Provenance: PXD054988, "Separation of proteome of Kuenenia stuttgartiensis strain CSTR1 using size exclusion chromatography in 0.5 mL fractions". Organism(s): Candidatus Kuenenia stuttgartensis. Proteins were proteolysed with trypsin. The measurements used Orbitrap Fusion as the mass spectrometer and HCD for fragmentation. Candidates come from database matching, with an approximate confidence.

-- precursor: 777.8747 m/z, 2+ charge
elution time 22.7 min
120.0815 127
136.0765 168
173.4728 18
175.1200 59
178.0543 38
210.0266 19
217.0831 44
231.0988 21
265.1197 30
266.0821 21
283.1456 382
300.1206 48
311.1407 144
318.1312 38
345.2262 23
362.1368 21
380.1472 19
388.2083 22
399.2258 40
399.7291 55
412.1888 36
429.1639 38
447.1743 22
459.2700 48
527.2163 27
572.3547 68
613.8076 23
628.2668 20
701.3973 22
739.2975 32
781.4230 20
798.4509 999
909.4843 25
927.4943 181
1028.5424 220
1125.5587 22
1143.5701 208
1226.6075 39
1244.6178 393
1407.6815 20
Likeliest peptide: FYTDTEPEINAVR (prob. 99%)
Modified residues: none
Matched intensity: 95%
Cleavages seen: 11 of 12
Protein: Formate--tetrahydrofolate ligase (ftsH, Q1PUK7)
Protein positions: 411-423
Precursor neutral mass: 1553.735 Da
Peptide ends: one end was not made by the enzyme
Peaks accounted for: y1 = 175.1200, y3 = 345.2262, y4 = 459.2700, y5 = 572.3547, y6 = 701.3973, y7 = 798.4509, y7++ = 399.7291, y8 = 927.4943, y9 = 1028.5424, y10 = 1143.5701, y11 = 1244.6178, y12 = 1407.6815, b2 = 311.1407, b3 = 412.1888, b4 = 527.2163, b5 = 628.2668, y7-NH3 = 781.4230, y8-H2O = 909.4843, y10-H2O = 1125.5587, y11-H2O = 1226.6075, y11-H2O++ = 613.8076, b6-H2O = 739.2975, a2 = 283.1456, internal TD = 217.0831, internal TE = 231.0988, internal YT = 265.1197, internal TDT-H2O = 300.1206, internal TDT = 318.1312, internal YTD-H2O = 362.1368, internal YTD = 380.1472, internal TDTE = 447.1743, imm. F = 120.0815, imm. Y = 136.0765